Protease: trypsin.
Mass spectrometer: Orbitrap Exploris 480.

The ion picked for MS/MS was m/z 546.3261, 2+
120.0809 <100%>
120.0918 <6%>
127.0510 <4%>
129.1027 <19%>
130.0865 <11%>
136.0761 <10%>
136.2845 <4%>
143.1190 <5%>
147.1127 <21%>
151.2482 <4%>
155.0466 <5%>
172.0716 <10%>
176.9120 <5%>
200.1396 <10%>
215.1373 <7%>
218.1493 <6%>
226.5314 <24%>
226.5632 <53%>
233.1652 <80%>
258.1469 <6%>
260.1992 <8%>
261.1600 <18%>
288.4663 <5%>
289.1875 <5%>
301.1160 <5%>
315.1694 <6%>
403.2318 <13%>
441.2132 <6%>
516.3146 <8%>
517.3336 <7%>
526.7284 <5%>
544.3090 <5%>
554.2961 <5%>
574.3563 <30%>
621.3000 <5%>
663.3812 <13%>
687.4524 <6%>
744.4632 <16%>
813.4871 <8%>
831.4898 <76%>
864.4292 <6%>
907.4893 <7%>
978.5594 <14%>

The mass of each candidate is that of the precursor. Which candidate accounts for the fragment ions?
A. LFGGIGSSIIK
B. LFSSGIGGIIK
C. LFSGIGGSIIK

The answer is C.

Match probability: 99%
Peak identities: F immonium = 120.0809, y1-H2O = 129.1027, y1-NH3 = 130.0865, y1 = 147.1127, a2 = 233.1652, internal SGI = 258.1469, y2 = 260.1992, b2 = 261.1600, y5 = 517.3336, y6 = 574.3563, y8 = 744.4632, y9-H2O = 813.4871, y9 = 831.4898, y10 = 978.5594